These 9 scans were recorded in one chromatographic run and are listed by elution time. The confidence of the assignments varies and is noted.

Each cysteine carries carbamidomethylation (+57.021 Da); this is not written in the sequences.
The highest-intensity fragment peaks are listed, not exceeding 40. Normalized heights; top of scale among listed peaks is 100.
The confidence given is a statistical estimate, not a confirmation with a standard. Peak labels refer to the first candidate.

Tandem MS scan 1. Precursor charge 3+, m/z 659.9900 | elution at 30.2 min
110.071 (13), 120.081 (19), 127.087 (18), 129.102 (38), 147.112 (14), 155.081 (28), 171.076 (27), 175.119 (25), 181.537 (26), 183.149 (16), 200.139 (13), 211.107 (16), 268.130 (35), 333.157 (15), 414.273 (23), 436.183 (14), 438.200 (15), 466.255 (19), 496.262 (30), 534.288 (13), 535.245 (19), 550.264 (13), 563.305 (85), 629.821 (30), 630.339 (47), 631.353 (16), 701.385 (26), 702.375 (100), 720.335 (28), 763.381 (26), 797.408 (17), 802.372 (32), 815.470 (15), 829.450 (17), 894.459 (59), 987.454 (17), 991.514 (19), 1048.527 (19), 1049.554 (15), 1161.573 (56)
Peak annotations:
m/z 175.119: y1
m/z 466.255: y4
m/z 563.305: y5
m/z 797.408: y7
m/z 894.459: y8
m/z 991.514: y9
m/z 496.262: y9 2+
m/z 1048.527: y10
m/z 1161.573: y11
m/z 629.821: y12 2+
m/z 763.381: y15 2+
m/z 550.264: b6
m/z 720.335: b8
m/z 987.454: b11
m/z 436.183: b5-NH3
m/z 127.087: GP-CO internal
m/z 155.081: GP internal
m/z 171.076: P(ox)G internal
m/z 211.107: PP(ox) internal
m/z 268.130: GPP(ox) internal
m/z 438.200: P(ox)GPP(ox)G internal
m/z 110.071: imm H
m/z 120.081: imm F
Top candidate: QGPP(ox)GPP(ox)GPP(ox)GPPSFPGPHR
P(correct): 65%
Alternatives: none found

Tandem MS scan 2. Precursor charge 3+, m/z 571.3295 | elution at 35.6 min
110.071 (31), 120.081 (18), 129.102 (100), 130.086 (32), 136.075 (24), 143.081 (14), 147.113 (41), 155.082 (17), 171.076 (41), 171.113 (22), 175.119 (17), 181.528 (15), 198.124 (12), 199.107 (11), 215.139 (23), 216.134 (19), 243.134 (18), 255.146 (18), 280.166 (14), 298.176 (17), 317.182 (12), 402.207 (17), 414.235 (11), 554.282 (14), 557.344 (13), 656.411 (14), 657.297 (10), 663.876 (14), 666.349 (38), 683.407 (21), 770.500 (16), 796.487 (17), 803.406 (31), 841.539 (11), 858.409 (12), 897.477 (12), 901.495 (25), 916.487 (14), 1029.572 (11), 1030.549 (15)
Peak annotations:
m/z 147.113: y1
m/z 666.349: y6
m/z 803.406: y7
m/z 402.207: y7 2+
m/z 916.487: y8
m/z 1029.572: y9
m/z 663.876: y12 2+
m/z 171.113: b2
m/z 683.407: b7
m/z 796.487: b8
m/z 129.102: y1-H2O
m/z 130.086: y1-NH3
m/z 280.166: PTV-H2O internal
m/z 298.176: PTV internal
m/z 414.235: SKPT internal
m/z 110.071: imm H
m/z 136.075: imm Y
Top candidate: LGSKPTVILHGYEAVK
P(correct): 90%
Alternatives: none found

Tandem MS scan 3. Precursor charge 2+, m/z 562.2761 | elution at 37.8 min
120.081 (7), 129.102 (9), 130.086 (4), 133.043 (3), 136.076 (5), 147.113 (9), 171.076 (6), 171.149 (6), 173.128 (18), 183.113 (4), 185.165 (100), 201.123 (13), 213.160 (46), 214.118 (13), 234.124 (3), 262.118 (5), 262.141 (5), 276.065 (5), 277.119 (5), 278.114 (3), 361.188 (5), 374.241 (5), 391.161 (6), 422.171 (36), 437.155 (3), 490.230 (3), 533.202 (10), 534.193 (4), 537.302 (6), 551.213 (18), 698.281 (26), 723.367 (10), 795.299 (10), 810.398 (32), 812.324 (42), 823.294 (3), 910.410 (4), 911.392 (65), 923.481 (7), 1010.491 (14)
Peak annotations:
m/z 147.113: y1
m/z 262.141: y2
m/z 422.171: y3
m/z 551.213: y4
m/z 698.281: y5
m/z 812.324: y6
m/z 911.392: y7
m/z 213.160: b2
m/z 129.102: y1-H2O
m/z 130.086: y1-NH3
m/z 533.202: y4-H2O
m/z 795.299: y6-NH3
m/z 185.165: a2
m/z 214.118: VN internal
m/z 234.124: NF-CO internal
m/z 262.118: NF internal
m/z 276.065: CD internal
m/z 277.119: FQ(deam) internal
m/z 361.188: VNF internal
m/z 391.161: NFQ(deam) internal
m/z 490.230: VNFQ(deam) internal
m/z 120.081: imm F
m/z 133.043: imm C(cam)
Top candidate: LVVNFQ(deam)CDK
P(correct): 99%
Alternatives: none found

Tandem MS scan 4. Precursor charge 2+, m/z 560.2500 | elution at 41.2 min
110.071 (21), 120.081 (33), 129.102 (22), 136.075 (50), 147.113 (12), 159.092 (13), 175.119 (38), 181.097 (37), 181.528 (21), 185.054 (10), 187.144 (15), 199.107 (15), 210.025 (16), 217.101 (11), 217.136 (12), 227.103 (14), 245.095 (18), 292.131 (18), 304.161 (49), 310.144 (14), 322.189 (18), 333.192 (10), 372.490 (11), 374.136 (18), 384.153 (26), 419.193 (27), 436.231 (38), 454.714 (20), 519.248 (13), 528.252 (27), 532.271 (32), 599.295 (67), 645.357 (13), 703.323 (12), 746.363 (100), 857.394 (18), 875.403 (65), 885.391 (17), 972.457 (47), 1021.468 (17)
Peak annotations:
m/z 322.189: y2
m/z 436.231: y3
m/z 599.295: y4
m/z 746.363: y5
m/z 875.403: y6
m/z 972.457: y7
m/z 245.095: b2
m/z 374.136: b3
m/z 857.394: y6-H2O
m/z 181.097: b2-CH4SO
m/z 217.101: a2
m/z 528.252: prec-CH4SO 2+
m/z 199.107: PE-CO internal
m/z 227.103: PE internal
m/z 120.081: imm F
m/z 136.075: imm Y
Top candidate: M(ox)PEFYNRF
P(correct): 98%
Alternatives: none found

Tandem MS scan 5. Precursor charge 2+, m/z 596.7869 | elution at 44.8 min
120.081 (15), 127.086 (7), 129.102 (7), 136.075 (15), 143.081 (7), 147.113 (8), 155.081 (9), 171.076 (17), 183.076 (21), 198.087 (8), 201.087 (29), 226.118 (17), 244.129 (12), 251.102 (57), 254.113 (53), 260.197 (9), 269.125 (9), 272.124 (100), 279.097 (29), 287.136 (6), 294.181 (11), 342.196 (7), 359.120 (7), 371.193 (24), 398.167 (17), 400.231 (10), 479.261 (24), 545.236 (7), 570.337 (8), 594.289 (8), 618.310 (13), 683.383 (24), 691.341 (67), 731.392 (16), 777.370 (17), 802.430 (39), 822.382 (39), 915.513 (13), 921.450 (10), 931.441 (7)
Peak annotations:
m/z 147.113: y1
m/z 294.181: y2
m/z 479.261: y4
m/z 594.289: y5
m/z 691.341: y6
m/z 822.382: y7
m/z 921.450: y8
m/z 201.087: b2
m/z 272.124: b3
m/z 371.193: b4
m/z 129.102: y1-H2O
m/z 183.076: b2-H2O
m/z 254.113: b3-H2O
m/z 244.129: a3
m/z 398.167: PDGQ internal
m/z 545.236: PDGQF internal
m/z 120.081: imm F
Top candidate: (fo)-ATAVMPDGQFK
P(correct): 85%
Alternatives: none found

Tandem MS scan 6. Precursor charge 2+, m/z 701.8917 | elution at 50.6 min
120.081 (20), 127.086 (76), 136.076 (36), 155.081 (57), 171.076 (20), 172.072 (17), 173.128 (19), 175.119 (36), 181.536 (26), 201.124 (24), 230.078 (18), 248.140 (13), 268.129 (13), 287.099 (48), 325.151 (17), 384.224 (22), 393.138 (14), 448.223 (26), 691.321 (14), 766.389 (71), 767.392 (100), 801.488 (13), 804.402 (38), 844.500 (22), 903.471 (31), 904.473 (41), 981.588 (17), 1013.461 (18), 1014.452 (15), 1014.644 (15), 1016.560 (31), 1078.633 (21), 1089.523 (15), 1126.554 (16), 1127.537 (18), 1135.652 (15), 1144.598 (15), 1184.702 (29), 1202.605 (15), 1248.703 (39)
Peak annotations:
m/z 448.223: y4
m/z 981.588: y9
m/z 1078.633: y10
m/z 1135.652: y11
m/z 1248.703: y12
m/z 155.081: b2
m/z 268.129: b3
m/z 325.151: b4
m/z 127.086: a2
Top candidate: GPP(ox)GPPPLILP(ox)GMK
P(correct): 30%
Alternatives: GPP(ox)GPPPLILPGM(ox)K [5%]

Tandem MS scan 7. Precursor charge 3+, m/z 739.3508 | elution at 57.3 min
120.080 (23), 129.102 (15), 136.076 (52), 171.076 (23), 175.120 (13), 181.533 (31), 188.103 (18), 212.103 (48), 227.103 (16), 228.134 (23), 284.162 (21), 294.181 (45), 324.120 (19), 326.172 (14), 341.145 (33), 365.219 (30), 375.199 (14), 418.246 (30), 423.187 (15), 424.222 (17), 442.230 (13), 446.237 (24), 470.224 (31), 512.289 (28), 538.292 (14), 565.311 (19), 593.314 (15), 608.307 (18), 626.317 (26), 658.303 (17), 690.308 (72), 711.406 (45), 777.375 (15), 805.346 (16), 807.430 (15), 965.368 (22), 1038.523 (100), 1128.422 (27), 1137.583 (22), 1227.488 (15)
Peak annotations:
m/z 175.120: y1
m/z 690.308: y6
m/z 805.346: y7
m/z 965.368: y8
m/z 1128.422: y9
m/z 1227.488: y10
m/z 136.076: imm Y
Top candidate: LAIQAYGASIVYCDPSDESR at M+1
P(correct): 90%
Alternatives: none found

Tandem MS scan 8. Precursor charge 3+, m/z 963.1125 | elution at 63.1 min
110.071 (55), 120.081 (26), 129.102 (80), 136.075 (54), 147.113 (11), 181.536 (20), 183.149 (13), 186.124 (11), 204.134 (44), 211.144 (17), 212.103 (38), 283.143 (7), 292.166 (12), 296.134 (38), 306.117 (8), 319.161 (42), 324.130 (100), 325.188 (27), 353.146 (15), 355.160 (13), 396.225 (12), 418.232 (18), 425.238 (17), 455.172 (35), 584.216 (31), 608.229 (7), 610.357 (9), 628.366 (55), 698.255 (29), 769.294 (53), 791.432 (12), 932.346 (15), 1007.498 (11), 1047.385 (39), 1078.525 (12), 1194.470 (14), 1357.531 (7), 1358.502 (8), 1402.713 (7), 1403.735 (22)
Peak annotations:
m/z 147.113: y1
m/z 204.134: y2
m/z 319.161: y3
m/z 418.232: y4
m/z 628.366: y6
m/z 791.432: y7
m/z 396.225: y7 2+
m/z 1007.498: y9
m/z 1078.525: y10
m/z 1402.713: y13
m/z 324.130: b3
m/z 455.172: b4
m/z 584.216: b5
m/z 698.255: b6
m/z 769.294: b7
m/z 932.346: b8
m/z 1047.385: b9
m/z 1194.470: b10
m/z 1357.531: b11
m/z 129.102: y1-H2O
m/z 186.124: y2-H2O
m/z 610.357: y6-H2O
m/z 306.117: b3-H2O
m/z 296.134: a3
m/z 183.149: PL-CO internal
m/z 211.144: PL internal
m/z 212.103: PN internal
m/z 292.166: YK internal
m/z 325.188: PNL internal
m/z 425.238: PLVD internal
m/z 110.071: imm H
m/z 120.081: imm F
m/z 136.075: imm Y
Top candidate: (fo)-GTHMENAYDFYKPNLASEYPLVDGK
P(correct): 85%
Alternatives: none found

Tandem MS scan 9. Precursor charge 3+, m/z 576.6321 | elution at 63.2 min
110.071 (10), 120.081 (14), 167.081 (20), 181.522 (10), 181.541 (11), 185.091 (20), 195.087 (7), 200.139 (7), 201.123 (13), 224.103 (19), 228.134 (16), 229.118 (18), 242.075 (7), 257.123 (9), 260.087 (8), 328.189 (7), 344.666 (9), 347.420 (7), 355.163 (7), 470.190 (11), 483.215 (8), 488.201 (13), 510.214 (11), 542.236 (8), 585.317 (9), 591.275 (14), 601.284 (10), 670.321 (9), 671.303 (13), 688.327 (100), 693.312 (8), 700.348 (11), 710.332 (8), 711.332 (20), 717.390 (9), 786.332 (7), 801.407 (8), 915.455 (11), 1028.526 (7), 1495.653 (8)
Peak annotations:
m/z 591.275: y5
m/z 688.327: y6
m/z 344.666: y6 2+
m/z 801.407: y7
m/z 915.455: y8
m/z 1028.526: y9
m/z 260.087: b3
m/z 488.201: b5
m/z 601.284: b6
m/z 700.348: b7
m/z 670.321: y6-H2O
m/z 671.303: y6-NH3
m/z 242.075: b3-H2O
m/z 355.163: b4-H2O
m/z 470.190: b5-H2O
m/z 200.139: IN-CO internal
m/z 201.123: SI internal
m/z 228.134: IN internal
m/z 229.118: ID internal
m/z 328.189: DLV internal
Top candidate: DGSIDLVINLPNN(deam)NTK
P(correct): 50%
Alternatives: DGSIDLVINLPNNN(deam)TK [30%]; DGSIDLVINLPN(deam)NNTK [20%]

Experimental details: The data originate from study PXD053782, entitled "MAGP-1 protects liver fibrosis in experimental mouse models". Organism: Mus musculus. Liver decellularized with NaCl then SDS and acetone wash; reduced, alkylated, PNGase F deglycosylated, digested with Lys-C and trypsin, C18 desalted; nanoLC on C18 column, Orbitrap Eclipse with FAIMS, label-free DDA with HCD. Sample conditions: material: liver extracellular matrix scaffold; genotype: wild type (Mfap2+/+ littermate); treatment: carbon tetrachloride (CCl4) injection; time: 8 weeks of CCl4; extract: decellularized insoluble matrix, in-solution digest. The enzyme used for digestion was trypsin. These are HCD spectra.